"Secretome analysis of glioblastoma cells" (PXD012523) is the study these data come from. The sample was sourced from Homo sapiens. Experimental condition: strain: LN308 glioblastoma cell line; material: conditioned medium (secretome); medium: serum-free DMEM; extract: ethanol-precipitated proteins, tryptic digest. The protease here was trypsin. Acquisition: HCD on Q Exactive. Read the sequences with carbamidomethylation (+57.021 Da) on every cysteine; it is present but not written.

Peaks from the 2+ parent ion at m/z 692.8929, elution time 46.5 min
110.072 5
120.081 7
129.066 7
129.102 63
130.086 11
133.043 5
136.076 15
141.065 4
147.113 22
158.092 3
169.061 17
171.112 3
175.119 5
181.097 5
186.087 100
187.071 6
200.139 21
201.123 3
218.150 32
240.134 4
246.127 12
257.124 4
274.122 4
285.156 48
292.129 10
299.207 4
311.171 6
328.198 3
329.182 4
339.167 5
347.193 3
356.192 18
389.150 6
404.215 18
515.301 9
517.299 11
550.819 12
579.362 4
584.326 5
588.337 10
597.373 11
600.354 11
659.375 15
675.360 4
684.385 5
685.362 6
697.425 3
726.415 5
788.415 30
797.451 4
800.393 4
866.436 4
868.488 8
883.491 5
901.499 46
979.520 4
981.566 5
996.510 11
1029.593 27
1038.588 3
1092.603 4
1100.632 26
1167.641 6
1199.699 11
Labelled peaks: 147.11 is y1 +K, 218.15 is y2 +A, 347.19 is y3 +E, 404.22 is y4 +G, 517.30 is y5 +L, 588.34 is y6 +A, 659.38 is y7 +A, 788.42 is y8 +E, 901.50 is y9 +L, 1029.59 is y10 +K, 515.30 is y10(2+), 1100.63 is y11 +A, 550.82 is y11(2+), 1199.70 is y12 +V, 600.35 is y12(2+), 186.09 is b2 +GQ, 285.16 is b3 +V, 356.19 is b4 +A, 597.37 is b6 +KL, 726.42 is b7 +E, 797.45 is b8 +A, 868.49 is b9 +A, 981.57 is b10 +L, 1038.59 is b11 +G, 1167.64 is b12 +E, 584.33 is b12(2+), 129.10 is y1-H2O, 130.09 is y1-NH3, 200.14 is y2-H2O, 201.12 is y2-NH3, 329.18 is y3-H2O, 883.49 is y9-H2O, 169.06 is b2-NH3, 339.17 is b4-NH3, 579.36 is b6-H2O, 158.09 is a2, 328.20 is a4, 684.39 is p-NH3(2+), 171.11 is internal VA, 187.07 is internal GE, 299.21 is internal VAK
Sequence: GQVAKLEAALGEAK (almost certain)
Theoretical neutral mass: 1383.7722 Da
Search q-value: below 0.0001
Source protein: Prelamin-A/C (LMNA, P02545)
Protein positions: 167-180
Measured neutral mass: 1383.771 Da
Order not fixed by the main ion series: G1-Q2
Likely interfering peptide: CLDPVDTPNPTR, charge 2, m/z 692.83; its peaks: 175.12 is y1, 274.12 is b2, 389.15 is b3, 685.36 is y6, 800.39 is y7, 996.51 is y9